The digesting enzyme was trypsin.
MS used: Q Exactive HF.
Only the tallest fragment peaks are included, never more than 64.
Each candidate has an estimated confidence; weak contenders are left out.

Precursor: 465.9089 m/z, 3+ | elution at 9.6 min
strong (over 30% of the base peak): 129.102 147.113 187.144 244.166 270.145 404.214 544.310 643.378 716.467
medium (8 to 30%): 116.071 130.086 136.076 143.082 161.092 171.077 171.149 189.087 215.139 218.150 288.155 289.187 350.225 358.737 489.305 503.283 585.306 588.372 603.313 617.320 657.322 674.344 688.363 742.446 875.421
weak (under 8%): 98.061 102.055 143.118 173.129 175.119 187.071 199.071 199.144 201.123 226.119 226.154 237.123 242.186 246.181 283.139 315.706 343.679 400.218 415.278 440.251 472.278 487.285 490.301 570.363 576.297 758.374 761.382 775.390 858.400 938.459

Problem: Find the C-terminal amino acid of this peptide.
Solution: Lysine, i.e. K.

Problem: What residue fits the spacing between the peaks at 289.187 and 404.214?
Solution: The distance between the peaks is 115.027, which fits the residue mass of aspartate (D), 115.027.

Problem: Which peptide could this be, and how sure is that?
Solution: ESLKYTGNVDAAK
Certainty: 99%

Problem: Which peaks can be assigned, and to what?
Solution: a1 = 102.055, y1-H2O = 129.102, y1-NH3 = 130.086, immonium Y = 136.076, y1 = 147.113, a2 = 189.087, b2-H2O = 199.071, y2-NH3 = 201.123, y2 = 218.150, y3 = 289.187, y4 = 404.214, b4-H2O = 440.251, y5 = 503.283, b5-H2O = 603.313, y6 = 617.320, y7-NH3 = 657.322, y7 = 674.344, y8-NH3 = 758.374, b7-H2O = 761.382, y8 = 775.390, b8-H2O = 875.421, y9 = 938.459

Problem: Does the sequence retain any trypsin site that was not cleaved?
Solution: Yes, 1: after K4.